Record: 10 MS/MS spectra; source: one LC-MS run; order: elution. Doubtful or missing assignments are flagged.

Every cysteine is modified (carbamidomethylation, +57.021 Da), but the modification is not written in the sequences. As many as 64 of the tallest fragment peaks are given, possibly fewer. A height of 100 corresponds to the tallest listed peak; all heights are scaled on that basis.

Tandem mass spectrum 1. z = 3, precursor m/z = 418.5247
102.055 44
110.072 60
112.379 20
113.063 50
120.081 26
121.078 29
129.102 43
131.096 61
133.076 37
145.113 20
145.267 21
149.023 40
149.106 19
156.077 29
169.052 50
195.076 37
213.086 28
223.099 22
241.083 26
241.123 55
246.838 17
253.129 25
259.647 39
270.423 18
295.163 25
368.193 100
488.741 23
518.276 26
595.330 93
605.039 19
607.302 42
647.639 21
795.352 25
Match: none found

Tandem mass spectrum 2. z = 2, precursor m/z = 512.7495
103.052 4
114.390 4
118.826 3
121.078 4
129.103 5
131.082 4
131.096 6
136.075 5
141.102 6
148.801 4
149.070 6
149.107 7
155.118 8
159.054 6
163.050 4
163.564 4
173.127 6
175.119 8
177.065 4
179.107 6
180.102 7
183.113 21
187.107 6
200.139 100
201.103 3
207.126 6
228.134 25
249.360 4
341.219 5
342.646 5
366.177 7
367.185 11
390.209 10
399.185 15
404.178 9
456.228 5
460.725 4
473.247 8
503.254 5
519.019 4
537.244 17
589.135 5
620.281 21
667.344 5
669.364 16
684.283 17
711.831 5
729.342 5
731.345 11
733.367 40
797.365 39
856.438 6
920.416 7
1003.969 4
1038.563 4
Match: NILM[+15.9949]M[+15.9949]GGTR
Assignment confidence: 75%
Marked peaks: y(1) (175.119), a(2) (200.139), b(2) (228.134), b(3) (341.219), y(6)(2+) (342.646), y(7)-CH4SO(2+) (367.185), y(4) (390.209), y(7)(2+) (399.185), y(5)-CH4SO (473.247), y(5) (537.244), y(6)-CH4SO (620.281), y(6) (684.283), y(7)-CH4SO (733.367), y(7) (797.365)

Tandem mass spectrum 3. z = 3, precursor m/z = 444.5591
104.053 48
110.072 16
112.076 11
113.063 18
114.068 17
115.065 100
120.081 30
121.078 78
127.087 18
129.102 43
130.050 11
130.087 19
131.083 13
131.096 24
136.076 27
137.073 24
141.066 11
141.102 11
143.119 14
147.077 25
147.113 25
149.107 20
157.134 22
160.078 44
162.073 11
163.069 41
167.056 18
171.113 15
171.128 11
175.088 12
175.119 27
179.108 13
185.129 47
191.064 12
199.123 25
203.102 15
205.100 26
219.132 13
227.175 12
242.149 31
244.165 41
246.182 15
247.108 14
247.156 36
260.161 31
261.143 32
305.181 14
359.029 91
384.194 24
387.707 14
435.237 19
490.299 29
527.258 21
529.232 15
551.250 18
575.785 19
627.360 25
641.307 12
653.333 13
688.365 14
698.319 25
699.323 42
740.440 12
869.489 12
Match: MTTEELHTTIR
Assignment confidence: 85%
Precursor error: +0.3 ppm | Residues the ladder does not order: M1-E4, T8-I10
Marked peaks: immonium M (104.053), immonium H (110.072), y(1) (175.119), a(2) (205.100), y(5)-H2O(2+) (305.181), y(4) (490.299), y(5) (627.360), y(6) (740.440), y(7) (869.489)

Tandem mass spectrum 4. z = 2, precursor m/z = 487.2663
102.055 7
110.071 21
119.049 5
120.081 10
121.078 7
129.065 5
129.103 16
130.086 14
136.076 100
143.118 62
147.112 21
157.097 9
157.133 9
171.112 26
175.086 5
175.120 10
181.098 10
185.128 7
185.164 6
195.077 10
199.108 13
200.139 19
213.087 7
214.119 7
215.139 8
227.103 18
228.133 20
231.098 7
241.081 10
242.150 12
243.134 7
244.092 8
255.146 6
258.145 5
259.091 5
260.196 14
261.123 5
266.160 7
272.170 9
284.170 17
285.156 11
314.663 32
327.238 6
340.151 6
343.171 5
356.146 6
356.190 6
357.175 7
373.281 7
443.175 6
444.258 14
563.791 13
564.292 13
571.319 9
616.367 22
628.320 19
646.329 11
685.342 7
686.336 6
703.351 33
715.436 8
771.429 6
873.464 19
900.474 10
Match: EEVNELLK
Assignment confidence: 85%
Precursor error: +5.4 ppm | Residues the ladder does not order: N4-E5
Marked peaks: a(1) (102.055), y(1)-H2O (129.103), y(1)-NH3 (130.086), y(1) (147.112), a(2) (231.098), b(2)-H2O (241.081), b(2) (259.091), y(2) (260.196), b(3)-H2O (340.151), y(3) (373.281), y(5) (616.367), y(6) (715.436)

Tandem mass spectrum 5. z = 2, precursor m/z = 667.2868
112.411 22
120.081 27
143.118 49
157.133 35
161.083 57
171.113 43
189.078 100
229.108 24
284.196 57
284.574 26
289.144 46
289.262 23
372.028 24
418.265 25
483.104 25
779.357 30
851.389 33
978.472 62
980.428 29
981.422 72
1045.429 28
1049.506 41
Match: no peptide assigned

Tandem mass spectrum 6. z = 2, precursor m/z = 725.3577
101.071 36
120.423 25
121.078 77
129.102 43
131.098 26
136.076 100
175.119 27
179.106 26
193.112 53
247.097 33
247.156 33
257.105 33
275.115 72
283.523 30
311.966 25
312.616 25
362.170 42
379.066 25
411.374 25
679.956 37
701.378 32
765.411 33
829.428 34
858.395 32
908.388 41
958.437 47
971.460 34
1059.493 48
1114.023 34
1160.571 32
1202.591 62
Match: no reliable match

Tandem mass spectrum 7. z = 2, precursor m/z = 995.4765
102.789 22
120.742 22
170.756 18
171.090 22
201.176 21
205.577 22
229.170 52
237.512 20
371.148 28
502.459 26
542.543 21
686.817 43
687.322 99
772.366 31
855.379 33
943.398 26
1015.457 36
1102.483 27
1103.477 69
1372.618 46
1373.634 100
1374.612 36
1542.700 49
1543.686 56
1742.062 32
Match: not identified

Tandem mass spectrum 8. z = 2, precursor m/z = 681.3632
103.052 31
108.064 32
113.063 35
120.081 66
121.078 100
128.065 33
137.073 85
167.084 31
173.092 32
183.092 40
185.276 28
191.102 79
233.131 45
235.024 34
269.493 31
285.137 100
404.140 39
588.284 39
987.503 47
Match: unknown

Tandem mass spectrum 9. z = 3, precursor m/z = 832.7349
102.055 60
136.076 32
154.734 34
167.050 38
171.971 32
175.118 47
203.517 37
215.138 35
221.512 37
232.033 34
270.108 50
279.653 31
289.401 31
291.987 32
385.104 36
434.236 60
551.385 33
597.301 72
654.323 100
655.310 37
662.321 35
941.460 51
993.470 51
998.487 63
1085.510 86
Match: SNHLSELTELSEASGSSLGYGTTR
Assignment confidence: 90%
Precursor error: +2.1 ppm | Residues the ladder does not order: S1-A13, S16-L18, G21-T23
Marked peaks: immonium E (102.055), immonium Y (136.076), y(1) (175.118), LT internal (215.138), y(4) (434.236), y(5) (597.301), y(6) (654.323), y(9) (941.460), b(9)-H2O (993.470), y(10) (998.487), y(11) (1085.510)

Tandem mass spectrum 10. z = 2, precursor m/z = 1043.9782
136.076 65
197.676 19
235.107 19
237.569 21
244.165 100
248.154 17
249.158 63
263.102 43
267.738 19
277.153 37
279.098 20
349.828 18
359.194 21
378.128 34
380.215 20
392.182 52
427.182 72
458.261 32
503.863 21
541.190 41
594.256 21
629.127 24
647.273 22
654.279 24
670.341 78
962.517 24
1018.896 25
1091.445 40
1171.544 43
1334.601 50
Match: none found

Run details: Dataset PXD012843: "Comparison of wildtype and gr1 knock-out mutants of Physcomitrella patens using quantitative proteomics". The sample was prepared from Physcomitrium patens. Sample details: material: protonema; treatment: low light; mixed genotypes: wild type background (plastid roGFP2 sensor line) and gr1 knockout. Digestion was done with trypsin. Mass spectrometer: Q Exactive. Fragmentation method: HCD.